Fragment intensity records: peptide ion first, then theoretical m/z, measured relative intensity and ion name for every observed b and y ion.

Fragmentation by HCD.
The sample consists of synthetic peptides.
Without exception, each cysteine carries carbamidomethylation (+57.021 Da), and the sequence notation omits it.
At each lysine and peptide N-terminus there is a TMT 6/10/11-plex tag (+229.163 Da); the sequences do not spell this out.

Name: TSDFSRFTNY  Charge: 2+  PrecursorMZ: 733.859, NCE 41
182.081: 0.04 [y1]
296.124: 0.05 [y2]
331.218: 0.13 [b1]
397.172: 0.01 [y3]
418.250: 0.08 [b2]
462.243: 0.11 [b6^2+]
533.277: 1.00 [b3]
535.777: 0.02 [b7^2+]
586.301: 0.03 [b8^2+]
643.322: 0.04 [b9^2+]
680.345: 0.34 [b4]
700.341: 0.04 [y5]
767.377: 0.20 [b5]
787.373: 0.04 [y6]
934.442: 0.32 [y7]
1049.469: 0.03 [y8]
1136.501: 0.06 [y9]

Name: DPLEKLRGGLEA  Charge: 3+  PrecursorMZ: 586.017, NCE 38
219.098: 0.02 [y2]
345.197: 0.85 [b1]
442.250: 0.05 [b2]
521.321: 0.19 [b5^2+]
536.837: 0.10 [y8^2+]
555.334: 0.06 [b3]
577.863: 0.10 [b6^2+]
601.359: 0.02 [y9^2+]
602.326: 0.02 [y6]
657.901: 0.02 [y10^2+]
684.377: 0.06 [b4]
706.427: 1.00 [y11^2+]
712.935: 0.01 [b9^2+]
715.410: 0.02 [y7]
769.477: 0.01 [b10^2+]
1201.710: 0.02 [y9]

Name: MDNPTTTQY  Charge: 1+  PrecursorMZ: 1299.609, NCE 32
361.211: 0.17 [b1]
476.238: 1.00 [b2]
590.281: 0.85 [b3]
687.333: 0.22 [b4]
710.336: 0.12 [y6]
788.381: 0.41 [b5]
889.429: 0.33 [b6]
990.476: 0.23 [b7]
1118.535: 0.22 [b8]

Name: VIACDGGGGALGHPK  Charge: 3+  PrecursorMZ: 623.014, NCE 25
237.168: 0.01 [y2^2+]
305.697: 0.18 [y3^2+]
329.239: 0.06 [b1]
334.208: 0.13 [y4^2+]
376.276: 0.07 [y1]
390.750: 0.09 [y5^2+]
426.269: 0.03 [y6^2+]
442.323: 0.04 [b2]
454.779: 0.03 [y7^2+]
473.328: 1.00 [y2]
483.290: 0.02 [y8^2+]
513.360: 0.03 [b3]
540.312: 0.22 [y10^2+]
597.825: 0.02 [y11^2+]
610.387: 0.08 [y3]
667.409: 0.23 [y4]
673.390: 0.02 [b4]
677.840: 0.02 [y12^2+]
697.856: 0.69 [b13^2+]
713.359: 0.05 [y13^2+]
769.901: 0.09 [y14^2+]
780.493: 0.05 [y5]
788.417: 0.12 [b5]
845.439: 0.02 [b6]
902.460: 0.02 [b7]
959.482: 0.02 [b8]
1016.503: 0.04 [b9]
1087.540: 0.15 [b10]
1200.624: 0.08 [b11]
1257.646: 0.16 [b12]

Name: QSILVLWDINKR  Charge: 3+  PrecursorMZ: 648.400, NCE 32
175.119: 0.09 [y1]
358.229: 0.13 [b1]
380.256: 1.00 [y4^2+]
437.769: 0.04 [y5^2+]
445.261: 0.05 [b2]
530.809: 0.07 [y6^2+]
558.345: 0.10 [b3]
587.351: 0.04 [y7^2+]
636.885: 0.04 [y8^2+]
671.429: 0.20 [b4]
693.427: 0.10 [y9^2+]
749.969: 0.05 [y10^2+]
759.504: 0.03 [y4]
770.497: 0.26 [b5]
793.485: 0.22 [y11^2+]
874.531: 0.05 [y5]
883.581: 0.18 [b6]
885.040: 0.11 [b11^2+]
1060.610: 0.09 [y6]
1173.694: 0.04 [y7]
1184.688: 0.28 [b8]

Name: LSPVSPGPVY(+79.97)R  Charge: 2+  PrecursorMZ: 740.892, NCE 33
175.119: 0.31 [y1]
343.254: 1.00 [b1]
418.149: 0.04 [y2]
430.286: 0.61 [b2]
569.768: 0.09 [y10^2+]
614.270: 0.05 [y4]
626.407: 0.24 [b4]
671.291: 0.08 [y5]
713.440: 0.41 [b5]
768.344: 0.38 [y6]
855.376: 0.21 [y7]
867.514: 0.10 [b7]
954.444: 0.08 [y8]
1051.497: 0.43 [y9]
1063.635: 0.05 [b9]
1138.529: 0.53 [y10]
1306.665: 0.09 [b10]